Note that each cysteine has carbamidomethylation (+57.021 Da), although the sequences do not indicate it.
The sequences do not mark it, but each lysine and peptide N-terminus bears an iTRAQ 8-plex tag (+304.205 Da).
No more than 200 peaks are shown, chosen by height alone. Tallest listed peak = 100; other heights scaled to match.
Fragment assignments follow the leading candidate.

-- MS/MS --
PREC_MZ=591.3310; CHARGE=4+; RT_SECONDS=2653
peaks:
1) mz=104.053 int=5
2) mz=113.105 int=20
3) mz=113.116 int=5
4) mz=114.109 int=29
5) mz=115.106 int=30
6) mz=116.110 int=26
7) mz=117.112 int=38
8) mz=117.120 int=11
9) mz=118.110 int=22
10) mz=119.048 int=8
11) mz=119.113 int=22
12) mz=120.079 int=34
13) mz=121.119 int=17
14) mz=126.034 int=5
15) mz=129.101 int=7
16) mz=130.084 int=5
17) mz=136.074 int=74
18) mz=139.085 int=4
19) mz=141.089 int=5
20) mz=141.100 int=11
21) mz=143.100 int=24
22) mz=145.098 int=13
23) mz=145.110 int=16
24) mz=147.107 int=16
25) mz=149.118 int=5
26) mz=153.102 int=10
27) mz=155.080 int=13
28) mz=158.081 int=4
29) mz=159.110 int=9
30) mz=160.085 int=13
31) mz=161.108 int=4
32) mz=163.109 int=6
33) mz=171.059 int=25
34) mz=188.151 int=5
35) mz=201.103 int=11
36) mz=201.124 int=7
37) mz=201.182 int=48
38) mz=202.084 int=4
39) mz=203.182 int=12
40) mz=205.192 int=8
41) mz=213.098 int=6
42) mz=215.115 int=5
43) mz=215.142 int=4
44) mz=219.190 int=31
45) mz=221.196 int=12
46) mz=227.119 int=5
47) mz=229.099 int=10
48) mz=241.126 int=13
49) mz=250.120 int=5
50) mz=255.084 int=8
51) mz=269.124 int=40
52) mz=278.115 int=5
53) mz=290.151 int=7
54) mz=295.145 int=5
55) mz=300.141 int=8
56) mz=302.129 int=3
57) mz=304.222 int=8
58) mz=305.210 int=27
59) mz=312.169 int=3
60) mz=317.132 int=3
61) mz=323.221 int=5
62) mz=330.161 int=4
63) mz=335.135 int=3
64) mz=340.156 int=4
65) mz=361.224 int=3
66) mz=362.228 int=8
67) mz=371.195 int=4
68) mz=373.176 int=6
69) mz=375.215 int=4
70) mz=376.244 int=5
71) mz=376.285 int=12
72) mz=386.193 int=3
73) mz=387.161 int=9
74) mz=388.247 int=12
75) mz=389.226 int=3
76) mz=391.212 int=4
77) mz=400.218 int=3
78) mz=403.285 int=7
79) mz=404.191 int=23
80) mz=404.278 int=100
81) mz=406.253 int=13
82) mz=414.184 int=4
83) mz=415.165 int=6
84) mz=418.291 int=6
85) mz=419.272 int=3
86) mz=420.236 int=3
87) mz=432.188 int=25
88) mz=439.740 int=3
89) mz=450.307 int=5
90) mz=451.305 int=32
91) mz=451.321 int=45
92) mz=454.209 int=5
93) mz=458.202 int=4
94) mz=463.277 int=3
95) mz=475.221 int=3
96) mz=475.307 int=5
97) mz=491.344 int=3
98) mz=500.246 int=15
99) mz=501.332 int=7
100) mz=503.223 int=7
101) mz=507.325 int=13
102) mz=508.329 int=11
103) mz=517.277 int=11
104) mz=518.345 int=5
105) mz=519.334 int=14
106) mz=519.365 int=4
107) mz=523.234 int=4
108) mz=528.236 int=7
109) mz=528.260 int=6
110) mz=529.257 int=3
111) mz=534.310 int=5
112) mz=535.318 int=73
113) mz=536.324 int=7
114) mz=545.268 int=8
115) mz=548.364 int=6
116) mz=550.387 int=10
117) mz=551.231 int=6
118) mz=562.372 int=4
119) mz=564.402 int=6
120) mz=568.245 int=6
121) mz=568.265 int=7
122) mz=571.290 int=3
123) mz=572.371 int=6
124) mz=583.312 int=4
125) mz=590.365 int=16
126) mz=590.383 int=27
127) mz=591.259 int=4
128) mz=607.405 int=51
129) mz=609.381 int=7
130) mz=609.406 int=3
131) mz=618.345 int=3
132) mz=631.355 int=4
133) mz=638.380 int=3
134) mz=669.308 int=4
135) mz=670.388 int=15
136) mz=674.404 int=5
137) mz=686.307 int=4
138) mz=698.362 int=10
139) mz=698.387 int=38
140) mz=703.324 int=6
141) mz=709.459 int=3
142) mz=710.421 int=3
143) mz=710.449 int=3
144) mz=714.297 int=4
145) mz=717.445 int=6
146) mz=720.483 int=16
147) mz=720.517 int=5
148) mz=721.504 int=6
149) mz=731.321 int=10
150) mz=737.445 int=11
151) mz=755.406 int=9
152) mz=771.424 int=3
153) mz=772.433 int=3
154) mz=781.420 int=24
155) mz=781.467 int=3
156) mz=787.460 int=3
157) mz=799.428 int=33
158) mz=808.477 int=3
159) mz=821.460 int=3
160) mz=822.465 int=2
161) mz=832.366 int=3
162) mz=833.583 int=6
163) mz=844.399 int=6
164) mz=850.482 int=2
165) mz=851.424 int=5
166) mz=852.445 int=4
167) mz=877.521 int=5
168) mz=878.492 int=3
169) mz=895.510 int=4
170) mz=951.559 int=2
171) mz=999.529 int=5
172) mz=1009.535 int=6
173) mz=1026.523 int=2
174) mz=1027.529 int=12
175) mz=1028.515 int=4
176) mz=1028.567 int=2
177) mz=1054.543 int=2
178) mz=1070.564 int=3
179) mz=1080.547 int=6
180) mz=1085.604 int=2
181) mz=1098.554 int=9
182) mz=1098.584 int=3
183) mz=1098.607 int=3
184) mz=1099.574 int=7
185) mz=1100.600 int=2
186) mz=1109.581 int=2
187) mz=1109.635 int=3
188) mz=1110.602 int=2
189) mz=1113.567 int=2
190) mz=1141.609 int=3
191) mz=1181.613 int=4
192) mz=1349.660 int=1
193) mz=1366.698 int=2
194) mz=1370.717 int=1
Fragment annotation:
m/z 451.321: y(1)
m/z 550.387: y(2)
m/z 607.405: y(3)
m/z 720.483: y(4)
m/z 833.583: y(5)
m/z 404.278: b(1)
m/z 535.318: b(2)
m/z 698.387: b(3)
m/z 799.428: b(4)
m/z 1027.529: b(6)
m/z 1098.554: b(7)
m/z 1366.698: b(10)
m/z 781.420: b(4)-H2O
m/z 1009.535: b(6)-H2O
m/z 1080.547: b(7)-H2O
m/z 1349.660: b(10)-NH3
m/z 376.285: a(1)
m/z 507.325: a(2)
m/z 670.388: a(3)
m/z 999.529: a(6)
m/z 1070.564: a(7)
m/z 269.124: internal PGN
m/z 335.135: internal GNY
m/z 432.188: internal PGNY
m/z 454.209: internal PMAPG
m/z 545.268: internal PGNYL
m/z 104.053: immonium M
m/z 136.074: immonium Y
m/z 305.210: intact tag
m/z 113.105: reporter ion
m/z 113.116: reporter ion
m/z 114.109: reporter ion
m/z 115.106: reporter ion
m/z 116.110: reporter ion
m/z 117.112: reporter ion
m/z 117.120: reporter ion
m/z 118.110: reporter ion
m/z 119.113: reporter ion
m/z 121.119: reporter ion
m/z 536.324: b(2) iso1
Possible peptides:
1. VMYTPMAPGNYLIGVK (very high)
Chemical formula: C95[13C]14H176N24[15N]2O27S2
Theoretical neutral mass: 2361.3050 Da
Mass error: -4.3 ppm
Backbone bonds with an ion: 12 of 15
Protein: Filamin-B (Flnb, Q80X90)
Position in protein: 2440-2455
Observed mass: 2361.295 Da
Residues whose order the peaks leave open: P5-M6, P8-N10

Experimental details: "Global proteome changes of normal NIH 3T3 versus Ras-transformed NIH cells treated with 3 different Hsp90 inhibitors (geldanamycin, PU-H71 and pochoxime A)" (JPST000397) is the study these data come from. Organism of origin: Mus musculus. Conditions of this sample: material: cultured fibroblast cells; time: 24 h treatment; medium: DMEM with 10% fetal bovine serum; mixed in run: normal NIH-3T3 and Ras-transformed NIH-3T3 cells treated with vehicle (DMSO), geldanamycin, PU-H71 or pochoxime A. Enzyme used for proteolysis: trypsin. Measurements were performed with TripleTOF 5600 as the instrument.